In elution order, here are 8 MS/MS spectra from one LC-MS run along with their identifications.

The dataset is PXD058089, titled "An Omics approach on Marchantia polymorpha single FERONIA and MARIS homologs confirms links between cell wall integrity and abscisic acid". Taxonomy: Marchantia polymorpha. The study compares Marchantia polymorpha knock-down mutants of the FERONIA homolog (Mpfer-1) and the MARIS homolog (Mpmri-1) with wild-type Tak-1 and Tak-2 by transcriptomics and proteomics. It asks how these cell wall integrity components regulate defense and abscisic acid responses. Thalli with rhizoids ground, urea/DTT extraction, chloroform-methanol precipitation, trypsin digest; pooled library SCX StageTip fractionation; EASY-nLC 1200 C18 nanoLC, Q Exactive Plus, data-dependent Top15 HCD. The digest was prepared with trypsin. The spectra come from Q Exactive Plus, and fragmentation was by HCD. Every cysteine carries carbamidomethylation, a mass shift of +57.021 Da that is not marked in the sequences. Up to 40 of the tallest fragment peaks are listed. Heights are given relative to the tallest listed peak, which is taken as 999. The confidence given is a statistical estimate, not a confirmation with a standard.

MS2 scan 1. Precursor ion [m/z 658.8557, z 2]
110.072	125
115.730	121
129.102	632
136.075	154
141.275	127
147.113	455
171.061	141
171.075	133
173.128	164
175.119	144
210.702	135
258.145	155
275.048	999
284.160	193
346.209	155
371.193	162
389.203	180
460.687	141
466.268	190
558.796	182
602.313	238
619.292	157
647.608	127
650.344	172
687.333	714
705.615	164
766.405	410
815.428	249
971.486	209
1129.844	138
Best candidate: LSTSLKPEDAQK - 99%
Assigned peaks: y1-H2O = 129.102 | y1 = 147.113 | a2 = 173.128 | y2-NH3 = 258.145 | b3-H2O = 284.160 | y3 = 346.209 | b4-H2O = 371.193 | b4 = 389.203 | y10^2 = 558.796 | y11^2 = 602.313 | parent-NH3^2 = 650.344 | y6 = 687.333 | y7 = 815.428 | b9 = 971.486

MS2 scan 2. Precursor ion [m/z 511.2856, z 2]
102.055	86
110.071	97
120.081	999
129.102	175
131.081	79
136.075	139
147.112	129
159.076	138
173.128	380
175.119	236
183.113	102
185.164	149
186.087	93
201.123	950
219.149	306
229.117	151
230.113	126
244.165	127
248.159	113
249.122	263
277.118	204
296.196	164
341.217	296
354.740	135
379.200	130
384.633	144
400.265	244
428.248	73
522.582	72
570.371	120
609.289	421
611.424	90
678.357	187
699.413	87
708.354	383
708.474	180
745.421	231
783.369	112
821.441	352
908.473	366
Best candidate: LSLVTEMTK - 99%
Assigned peaks: immonium E = 102.055 | y1-H2O = 129.102 | y1 = 147.112 | a2 = 173.128 | b2-H2O = 183.113 | b2 = 201.123 | y2 = 248.159 | b3-H2O = 296.196 | y3 = 379.200 | y5 = 609.289 | y6 = 708.354 | y7 = 821.441 | y8 = 908.473

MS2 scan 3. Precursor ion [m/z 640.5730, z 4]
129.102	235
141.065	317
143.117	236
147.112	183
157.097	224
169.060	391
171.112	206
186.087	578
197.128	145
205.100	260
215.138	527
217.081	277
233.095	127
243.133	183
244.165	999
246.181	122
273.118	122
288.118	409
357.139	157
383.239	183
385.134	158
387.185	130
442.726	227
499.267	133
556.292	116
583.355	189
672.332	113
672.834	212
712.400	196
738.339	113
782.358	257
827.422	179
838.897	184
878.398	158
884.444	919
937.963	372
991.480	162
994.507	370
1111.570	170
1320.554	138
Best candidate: ANSEAVLGTYKGDAAGGLGDESLHVK - 99%
Assigned peaks: y1-H2O = 129.102 | int AV-CO = 143.117 | y1 = 147.112 | b2-NH3 = 169.060 | int AV = 171.112 | b2 = 186.087 | int SE = 217.081 | y2 = 246.181 | b3 = 273.118 | int SEA = 288.118 | y3 = 383.239 | b4-NH3 = 385.134 | int SEAV = 387.185 | y8^2 = 442.726 | y9^2 = 499.267 | y11^2 = 556.292 | y5 = 583.355 | y6 = 712.400 | y7 = 827.422 | y8 = 884.444 | y19^2 = 937.963 | y20^2 = 994.507 | y11 = 1111.570

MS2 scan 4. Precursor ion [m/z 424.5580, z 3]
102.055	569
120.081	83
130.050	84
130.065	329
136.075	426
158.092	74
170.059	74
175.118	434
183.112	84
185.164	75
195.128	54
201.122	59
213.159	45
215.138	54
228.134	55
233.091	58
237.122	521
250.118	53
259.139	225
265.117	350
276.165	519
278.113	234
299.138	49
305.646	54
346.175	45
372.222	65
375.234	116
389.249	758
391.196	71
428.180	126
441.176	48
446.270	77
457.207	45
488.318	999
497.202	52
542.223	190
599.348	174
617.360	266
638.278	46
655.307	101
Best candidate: TYYNLEVLTR - 99%
Assigned peaks: immonium E = 102.055 | immonium Y = 136.075 | y1-NH3 = 158.092 | y1 = 175.118 | int VL-CO = 185.164 | y3^2 = 195.128 | int VL = 213.159 | int LT = 215.138 | int NL = 228.134 | a2 = 237.122 | int YN-CO = 250.118 | y2-NH3 = 259.139 | b2 = 265.117 | y2 = 276.165 | int YN = 278.113 | y3-NH3 = 372.222 | y3 = 389.249 | int YNL = 391.196 | b3 = 428.180 | int YYN = 441.176 | y4 = 488.318 | b4 = 542.223 | y5-H2O = 599.348 | y5 = 617.360 | b5-NH3 = 638.278 | b5 = 655.307

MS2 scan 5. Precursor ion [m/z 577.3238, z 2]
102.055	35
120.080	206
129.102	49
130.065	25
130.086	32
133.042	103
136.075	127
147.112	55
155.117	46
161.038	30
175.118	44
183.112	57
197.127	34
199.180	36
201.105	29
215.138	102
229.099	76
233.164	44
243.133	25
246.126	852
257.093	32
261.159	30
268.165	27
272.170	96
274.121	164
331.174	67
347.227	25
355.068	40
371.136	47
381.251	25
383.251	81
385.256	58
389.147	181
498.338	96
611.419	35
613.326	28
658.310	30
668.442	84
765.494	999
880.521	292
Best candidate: CIDPGLLLPR - 99%
Assigned peaks: a1 = 133.042 | y1 = 175.118 | a2 = 246.126 | int PGL = 268.165 | y2 = 272.170 | b2 = 274.121 | b3-H2O = 371.136 | int PGLL = 381.251 | y7^2 = 383.251 | y3 = 385.256 | b3 = 389.147 | y4 = 498.338 | y5 = 611.419 | y6 = 668.442 | y7 = 765.494 | y8 = 880.521

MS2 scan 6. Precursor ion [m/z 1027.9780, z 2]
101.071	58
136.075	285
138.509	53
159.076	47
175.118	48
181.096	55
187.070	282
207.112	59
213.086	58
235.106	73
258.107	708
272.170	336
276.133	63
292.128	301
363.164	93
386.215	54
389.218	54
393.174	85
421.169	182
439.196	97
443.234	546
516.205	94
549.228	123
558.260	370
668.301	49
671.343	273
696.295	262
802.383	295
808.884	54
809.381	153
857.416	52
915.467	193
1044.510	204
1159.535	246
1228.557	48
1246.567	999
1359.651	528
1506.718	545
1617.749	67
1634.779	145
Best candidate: DAAYQFISDELMLDGNPR - 99%
Assigned peaks: immonium Q = 101.071 | immonium Y = 136.075 | a2 = 159.076 | y1 = 175.118 | b2 = 187.070 | int AY-CO = 207.112 | int AY = 235.106 | b3 = 258.107 | y2 = 272.170 | int QF = 276.133 | int YQ = 292.128 | int AYQ = 363.164 | y3 = 386.215 | int QFI = 389.218 | a4 = 393.174 | b4 = 421.169 | int YQF = 439.196 | y4 = 443.234 | b5 = 549.228 | y5 = 558.260 | a6 = 668.301 | y6 = 671.343 | b6 = 696.295 | y7 = 802.383 | y14-H2O^2 = 808.884 | b7 = 809.381 | y8 = 915.467 | y9 = 1044.510 | y10 = 1159.535 | y11-H2O = 1228.557 | y11 = 1246.567 | y12 = 1359.651 | y13 = 1506.718 | y14-NH3 = 1617.749 | y14 = 1634.779

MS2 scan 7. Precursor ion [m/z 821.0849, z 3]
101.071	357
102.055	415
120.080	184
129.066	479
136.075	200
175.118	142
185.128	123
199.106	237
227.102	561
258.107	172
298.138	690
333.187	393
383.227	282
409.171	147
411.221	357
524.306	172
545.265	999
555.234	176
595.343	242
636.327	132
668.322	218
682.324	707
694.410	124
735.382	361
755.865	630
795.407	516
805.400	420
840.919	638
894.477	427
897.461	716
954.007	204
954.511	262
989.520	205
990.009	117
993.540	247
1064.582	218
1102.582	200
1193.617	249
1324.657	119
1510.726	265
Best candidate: GAEPEAILAVGEMEAVVLHPDGTR - 99%
Assigned peaks: a2 = 101.071 | immonium E = 102.055 | b2 = 129.066 | y1 = 175.118 | int AI = 185.128 | int EP-CO = 199.106 | int EP = 227.102 | b3 = 258.107 | int AEP = 298.138 | y3 = 333.187 | int PEAI = 411.221 | int PEAIL = 524.306 | y5 = 545.265 | b6 = 555.234 | int PEAILA = 595.343 | b7 = 668.322 | y6 = 682.324 | y21^3 = 735.382 | y14^2 = 755.865 | y7 = 795.407 | y15^2 = 805.400 | y16^2 = 840.919 | y8 = 894.477 | y17^2 = 897.461 | y18^2 = 954.007 | y18^2 iso1 = 954.511 | y19^2 = 989.520 | y9 = 993.540 | y10 = 1064.582 | y11 = 1193.617 | y12 = 1324.657 | y14 = 1510.726

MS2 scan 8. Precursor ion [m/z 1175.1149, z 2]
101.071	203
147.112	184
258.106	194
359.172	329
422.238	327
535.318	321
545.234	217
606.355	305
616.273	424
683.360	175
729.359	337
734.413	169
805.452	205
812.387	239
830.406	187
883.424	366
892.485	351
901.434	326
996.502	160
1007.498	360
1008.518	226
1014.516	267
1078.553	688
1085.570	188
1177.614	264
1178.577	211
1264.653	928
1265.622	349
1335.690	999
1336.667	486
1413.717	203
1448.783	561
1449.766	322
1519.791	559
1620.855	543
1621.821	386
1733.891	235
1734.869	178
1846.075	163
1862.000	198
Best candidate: MVQEGALTALASVADSAQALFQK - 99%
Assigned peaks: immonium Q = 101.071 | y1 = 147.112 | int QE = 258.106 | b3 = 359.172 | y3 = 422.238 | y4 = 535.318 | b5 = 545.234 | y5 = 606.355 | b6 = 616.273 | b7 = 729.359 | y6 = 734.413 | y7 = 805.452 | b8-H2O = 812.387 | b8 = 830.406 | b9-H2O = 883.424 | y8 = 892.485 | b9 = 901.434 | b10-H2O = 996.502 | y9 = 1007.498 | b10 = 1014.516 | y10 = 1078.553 | b11 = 1085.570 | y11 = 1177.614 | y12 = 1264.653 | y13 = 1335.690 | y14 = 1448.783 | y15 = 1519.791 | y16 = 1620.855 | y19 = 1862.000